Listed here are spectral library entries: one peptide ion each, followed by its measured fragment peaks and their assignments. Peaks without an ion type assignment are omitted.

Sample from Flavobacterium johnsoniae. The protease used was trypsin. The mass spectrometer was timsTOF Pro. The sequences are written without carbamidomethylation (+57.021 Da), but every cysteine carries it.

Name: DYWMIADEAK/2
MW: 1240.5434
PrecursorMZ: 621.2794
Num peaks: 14
251.102 227 a2
347.191 56 y3
387.153 39 internal ADEA
447.161 227 b3-H2O
462.219 184 y4
465.180 370 b3
533.258 567 y5
596.215 45 b4
612.273 54 precursor-H2O++
628.340 35 y6-H2O
646.344 985 y6
709.306 27 b5
777.382 999 y7
963.457 636 y8
Chance of being right: 99%

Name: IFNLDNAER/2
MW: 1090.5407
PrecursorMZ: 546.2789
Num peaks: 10
304.162 23 y2
375.203 62 b3
489.243 157 y4
604.269 330 y5
717.351 167 b6
770.377 28 b7-H2O
814.362 187 y7-NH3
831.393 999 y7
961.445 90 y8-NH3
978.464 411 y8
Chance of being right: 99%

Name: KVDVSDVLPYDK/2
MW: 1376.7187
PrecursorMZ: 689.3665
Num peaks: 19
343.197 21 b3
425.203 14 y3
442.264 19 b4
522.257 88 y4
617.318 13 y5-H2O
635.341 37 y5
644.322 22 b6
680.856 20 precursor-NH3++
726.376 11 b7-NH3
734.401 18 y6
743.391 11 b7
828.482 19 a8
856.480 72 b8
936.467 55 y8
1035.525 14 y9
1150.542 17 y10
1231.604 12 b11
1249.625 35 y11
1377.729 999 precursor
Chance of being right: 99%

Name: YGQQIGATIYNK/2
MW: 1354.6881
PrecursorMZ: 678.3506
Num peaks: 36
261.155 39 y2
314.148 41 internal GQQ
321.157 28 a3
349.153 185 b3
407.194 40 y3-NH3
424.221 239 y3
427.234 36 internal GQQI
460.185 68 b4-NH3
477.210 260 b4
537.306 96 y4
559.305 82 y10-H2O++
562.300 119 a5
568.311 45 y10++
572.286 28 b5-H2O
573.268 106 b5-NH3
590.293 232 b5
638.351 161 y5
647.315 38 b6
701.328 26 b7-NH3
709.391 104 y6
718.360 36 b7
749.392 50 y7-NH3
766.411 999 y7
801.398 53 b8-H2O
862.476 37 y8-NH3
879.493 382 y8
914.473 59 b9-H2O
932.488 40 b9
989.555 57 y9-H2O
990.528 175 y9-NH3
1007.556 362 y9
1118.588 277 y10-NH3
1135.605 23 y10
1175.601 68 y11-NH3
1192.632 104 y11
1355.695 394 precursor
Chance of being right: 99%